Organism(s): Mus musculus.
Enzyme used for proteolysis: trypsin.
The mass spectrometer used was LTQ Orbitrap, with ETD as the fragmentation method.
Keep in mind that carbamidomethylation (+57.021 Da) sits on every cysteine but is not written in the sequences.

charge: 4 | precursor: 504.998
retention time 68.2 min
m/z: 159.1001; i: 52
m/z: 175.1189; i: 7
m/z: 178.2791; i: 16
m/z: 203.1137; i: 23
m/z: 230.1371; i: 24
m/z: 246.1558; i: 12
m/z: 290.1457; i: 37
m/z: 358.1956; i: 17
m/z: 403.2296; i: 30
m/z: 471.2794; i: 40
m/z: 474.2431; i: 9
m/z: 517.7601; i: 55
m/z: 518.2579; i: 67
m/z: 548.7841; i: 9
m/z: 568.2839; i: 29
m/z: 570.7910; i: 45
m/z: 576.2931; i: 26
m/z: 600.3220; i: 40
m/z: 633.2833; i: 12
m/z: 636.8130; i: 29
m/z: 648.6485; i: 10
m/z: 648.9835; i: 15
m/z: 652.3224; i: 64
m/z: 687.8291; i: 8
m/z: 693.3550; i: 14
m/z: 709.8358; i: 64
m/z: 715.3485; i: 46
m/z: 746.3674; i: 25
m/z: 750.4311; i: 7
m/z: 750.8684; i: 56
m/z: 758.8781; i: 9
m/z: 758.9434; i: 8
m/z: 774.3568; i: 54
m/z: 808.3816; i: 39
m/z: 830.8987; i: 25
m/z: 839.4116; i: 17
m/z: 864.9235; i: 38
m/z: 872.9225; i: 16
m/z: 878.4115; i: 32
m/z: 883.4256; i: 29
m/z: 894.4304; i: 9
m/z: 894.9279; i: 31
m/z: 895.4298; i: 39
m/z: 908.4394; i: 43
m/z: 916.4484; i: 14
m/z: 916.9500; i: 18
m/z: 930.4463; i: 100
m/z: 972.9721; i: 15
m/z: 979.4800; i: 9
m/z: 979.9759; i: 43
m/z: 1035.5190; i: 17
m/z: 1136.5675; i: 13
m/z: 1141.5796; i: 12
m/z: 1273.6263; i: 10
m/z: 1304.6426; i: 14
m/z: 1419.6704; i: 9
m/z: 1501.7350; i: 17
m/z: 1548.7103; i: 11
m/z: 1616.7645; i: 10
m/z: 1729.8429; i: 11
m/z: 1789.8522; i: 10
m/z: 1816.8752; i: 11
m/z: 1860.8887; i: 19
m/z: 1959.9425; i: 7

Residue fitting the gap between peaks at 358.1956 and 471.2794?
That is a gap of 113.0838, so it matches leucine or isoleucine (L/I) (residue mass 113.0841).

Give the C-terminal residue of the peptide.
R, that is, arginine.

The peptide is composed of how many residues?
17 residues.

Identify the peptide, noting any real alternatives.
GQSLDDLHTRYDELQAR
ID confidence: very strong

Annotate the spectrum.
159.1001 is z1, 175.1189 is y1, 203.1137 is c2, 230.1371 is z2, 246.1558 is y2, 290.1457 is c3, 358.1956 is z3, 403.2296 is c4, 471.2794 is z4, 517.7601 is z8++, 518.2579 is c5, 568.2839 is z9++, 570.7910 is c10++, 600.3220 is z5, 633.2833 is c6, 636.8130 is z10++, 648.6485 is z16+++, 648.9835 is z16+++ 13C, 652.3224 is c11++, 693.3550 is z11++, 709.8358 is c12++, 715.3485 is z6, 746.3674 is c7, 750.8684 is z12++, 774.3568 is c13++, 808.3816 is z13++, 830.8987 is c14++, 864.9235 is z14++, 878.4115 is z7, 883.4256 is c8, 894.4304 is y7, 894.9279 is c15++, 895.4298 is c15++ 13C, 908.4394 is z15++, 930.4463 is c16++, 1035.5190 is z8+H, 1136.5675 is z9+H, 1273.6263 is z10+H, 1501.7350 is z12+H, 1616.7645 is z13+H, 1729.8429 is z14+H, 1816.8752 is z15+H, 1959.9425 is y16

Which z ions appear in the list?
z1, z2, z3, z4, z5, z6, z7, z8, z9, z10, z11, z12, z13, z14, z15 and z16.